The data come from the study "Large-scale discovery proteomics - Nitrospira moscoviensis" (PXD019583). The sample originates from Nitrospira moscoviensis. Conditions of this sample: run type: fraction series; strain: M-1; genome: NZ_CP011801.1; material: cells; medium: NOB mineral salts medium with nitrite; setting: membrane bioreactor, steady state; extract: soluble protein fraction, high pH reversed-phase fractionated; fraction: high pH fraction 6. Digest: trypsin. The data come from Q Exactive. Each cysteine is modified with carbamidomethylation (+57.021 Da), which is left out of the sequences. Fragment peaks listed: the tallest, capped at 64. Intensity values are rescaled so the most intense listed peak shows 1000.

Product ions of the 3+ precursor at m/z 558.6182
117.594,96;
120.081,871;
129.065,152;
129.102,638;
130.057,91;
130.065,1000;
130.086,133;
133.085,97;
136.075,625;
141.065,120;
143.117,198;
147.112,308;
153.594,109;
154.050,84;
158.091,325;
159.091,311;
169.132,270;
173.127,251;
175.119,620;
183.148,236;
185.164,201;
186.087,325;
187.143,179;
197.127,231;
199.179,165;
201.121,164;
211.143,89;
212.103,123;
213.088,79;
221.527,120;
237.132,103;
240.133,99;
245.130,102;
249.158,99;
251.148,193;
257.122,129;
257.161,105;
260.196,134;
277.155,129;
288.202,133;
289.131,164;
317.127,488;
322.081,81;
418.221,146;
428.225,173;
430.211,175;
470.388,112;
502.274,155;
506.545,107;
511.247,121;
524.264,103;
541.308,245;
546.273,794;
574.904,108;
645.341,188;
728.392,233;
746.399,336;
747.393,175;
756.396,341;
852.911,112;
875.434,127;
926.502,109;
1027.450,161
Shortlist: {"NAMLLGQAETVGAGWR": "secure, 99%"}
Elemental formula: C72H116N22O22S | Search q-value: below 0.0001 | Protein's organism: Nitrospira moscoviensis | Neutral mass: 1672.833 Da | Residues the ladder does not order: N1-A2, L5-A8, G14-W15
Fragment ions:
117.594,96 <n/a>;
120.081,871 <n/a>;
129.065,152 <n/a>;
129.102,638 <n/a>;
130.057,91 <n/a>;
130.065,1000 <n/a>;
130.086,133 <n/a>;
133.085,97 <n/a>;
136.075,625 <n/a>;
141.065,120 <n/a>;
143.117,198 <n/a>;
147.112,308 <n/a>;
153.594,109 <n/a>;
154.050,84 <n/a>;
158.091,325 <a2>;
159.091,311 <W immonium>;
169.132,270 <n/a>;
173.127,251 <n/a>;
175.119,620 <y1>;
183.148,236 <n/a>;
185.164,201 <n/a>;
186.087,325 <b2>;
187.143,179 <n/a>;
197.127,231 <n/a>;
199.179,165 <n/a>;
201.121,164 <n/a>;
211.143,89 <n/a>;
212.103,123 <n/a>;
213.088,79 <n/a>;
221.527,120 <n/a>;
237.132,103 <n/a>;
240.133,99 <n/a>;
245.130,102 <y4²⁺>;
249.158,99 <n/a>;
251.148,193 <n/a>;
257.122,129 <internal GQA>;
257.161,105 <n/a>;
260.196,134 <n/a>;
277.155,129 <n/a>;
288.202,133 <n/a>;
289.131,164 <a3>;
317.127,488 <b3>;
322.081,81 <n/a>;
418.221,146 <y3>;
428.225,173 <n/a>;
430.211,175 <b4>;
470.388,112 <n/a>;
502.274,155 <n/a>;
506.545,107 <n/a>;
511.247,121 <n/a>;
524.264,103 <n/a>;
541.308,245 <n/a>;
546.273,794 <y5>;
574.904,108 <n/a>;
645.341,188 <y6>;
728.392,233 <y7-H2O>;
746.399,336 <y7>;
747.393,175 <n/a>;
756.396,341 <n/a>;
852.911,112 <n/a>;
875.434,127 <y8>;
926.502,109 <n/a>;
1027.450,161 <n/a>